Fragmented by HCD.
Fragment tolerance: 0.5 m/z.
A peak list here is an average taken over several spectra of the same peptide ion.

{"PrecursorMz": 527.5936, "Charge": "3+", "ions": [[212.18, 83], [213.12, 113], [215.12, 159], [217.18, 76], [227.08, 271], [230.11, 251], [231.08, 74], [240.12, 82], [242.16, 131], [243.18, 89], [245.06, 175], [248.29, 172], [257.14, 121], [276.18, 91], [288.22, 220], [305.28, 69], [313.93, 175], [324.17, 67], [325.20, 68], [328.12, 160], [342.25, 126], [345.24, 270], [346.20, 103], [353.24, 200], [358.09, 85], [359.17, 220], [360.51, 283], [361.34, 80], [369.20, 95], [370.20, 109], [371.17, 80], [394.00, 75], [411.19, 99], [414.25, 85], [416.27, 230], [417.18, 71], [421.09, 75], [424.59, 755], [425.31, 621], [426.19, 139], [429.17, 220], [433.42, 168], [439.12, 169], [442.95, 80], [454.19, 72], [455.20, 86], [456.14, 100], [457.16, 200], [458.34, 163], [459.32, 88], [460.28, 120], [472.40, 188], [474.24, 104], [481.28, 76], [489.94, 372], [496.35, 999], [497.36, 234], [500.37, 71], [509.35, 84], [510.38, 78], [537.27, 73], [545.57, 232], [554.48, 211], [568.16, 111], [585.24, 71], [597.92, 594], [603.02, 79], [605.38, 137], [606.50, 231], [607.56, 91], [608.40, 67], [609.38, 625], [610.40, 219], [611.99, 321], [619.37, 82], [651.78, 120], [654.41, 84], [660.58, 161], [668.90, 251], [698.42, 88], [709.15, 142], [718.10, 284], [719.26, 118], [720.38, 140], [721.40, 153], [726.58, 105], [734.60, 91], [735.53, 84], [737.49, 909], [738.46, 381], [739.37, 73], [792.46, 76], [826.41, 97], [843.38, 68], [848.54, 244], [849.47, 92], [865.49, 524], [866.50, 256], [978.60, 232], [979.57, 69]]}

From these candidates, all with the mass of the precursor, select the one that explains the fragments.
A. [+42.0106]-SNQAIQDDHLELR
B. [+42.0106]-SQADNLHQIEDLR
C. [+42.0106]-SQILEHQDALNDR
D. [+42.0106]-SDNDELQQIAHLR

(D)
Matched b and y fragment ions: 6 for A, 3 for B, 5 for C and 21 for D.

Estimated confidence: very strong
Fragment ions: 496.35 -> y4, 737.49 -> y6, 609.38 -> y5, 425.31 -> y3, 865.49 -> y7, 738.46 -> y6 isotope, 489.94 -> y8 2+, 611.99 -> y10 2+, 227.08 -> b2-H2O, 866.50 -> y7 isotope, 668.90 -> y11 2+, 497.36 -> y4 isotope, 978.60 -> y8, 288.22 -> y2, 359.17 -> b3, 610.40 -> y5 isotope, 554.48 -> y9 2+, 457.16 -> b4-NH3, 245.06 -> b2, 433.42 -> y7 2+, 426.19 -> y3 isotope, 726.58 -> y12 2+, 474.24 -> b4, 456.14 -> b4-H2O, 369.20 -> y6 2+, 217.18 -> a2, 585.24 -> b5-H2O, 979.57 -> y8 isotope, 305.28 -> y5 2+